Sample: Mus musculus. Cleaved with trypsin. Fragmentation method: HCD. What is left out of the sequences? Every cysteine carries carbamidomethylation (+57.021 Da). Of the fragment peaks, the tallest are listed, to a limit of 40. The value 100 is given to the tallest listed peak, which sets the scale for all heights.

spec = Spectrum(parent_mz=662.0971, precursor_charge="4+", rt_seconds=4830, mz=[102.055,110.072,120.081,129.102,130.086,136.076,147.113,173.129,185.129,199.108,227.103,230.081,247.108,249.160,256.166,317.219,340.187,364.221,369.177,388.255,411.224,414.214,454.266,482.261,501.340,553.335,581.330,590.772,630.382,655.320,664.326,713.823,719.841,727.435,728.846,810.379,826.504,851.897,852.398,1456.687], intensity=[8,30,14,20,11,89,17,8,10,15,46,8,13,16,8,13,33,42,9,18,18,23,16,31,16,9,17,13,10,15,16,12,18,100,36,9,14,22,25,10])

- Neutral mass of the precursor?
  Using (m/z − 1.00728) × 4, the mass is 2644.359 Da.

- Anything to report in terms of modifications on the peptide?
  Modifications to report: none.

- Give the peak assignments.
  147.11 [y1], 317.22 [y3], 388.26 [y4], 501.34 [y5], 630.38 [y6], 727.44 [y7], 364.22 [y7^2], 826.50 [y8], 414.21 [b3], 664.33 [b11^2], 1456.69 [b12], 728.85 [b12^2], 810.38 [b13^2], 129.10 [y1-H2O], 130.09 [y1-NH3], 655.32 [b11-H2O^2], 719.84 [b12-H2O^2], 851.90 [b14-H2O^2], 249.16 [a2], 185.13 [int. IA], 199.11 [int. PE-CO], 227.10 [int. PE], 256.17 [int. IAA], 340.19 [int. PEI], 411.22 [int. PEIA], 482.26 [int. PEIAA], 581.33 [int. PEIAAV], 102.06 [imm E], 110.07 [imm H], 120.08 [imm F], 136.08 [imm Y], 852.40 [b14-H2O^2 isotope]

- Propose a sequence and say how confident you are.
  IYHSFRTSSFTEYTVVPEIAAVK, 0.99

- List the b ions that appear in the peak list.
  b3, b11, b12 and b13.

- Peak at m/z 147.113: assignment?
  For m/z 147.113, the assignment is y1: the last residue (K), charge 1+.

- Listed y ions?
  y1, y3, y4, y5, y6, y7 and y8.

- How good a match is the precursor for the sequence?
  Referenced to the computed m/z of 662.0957, the error is +2.1 ppm.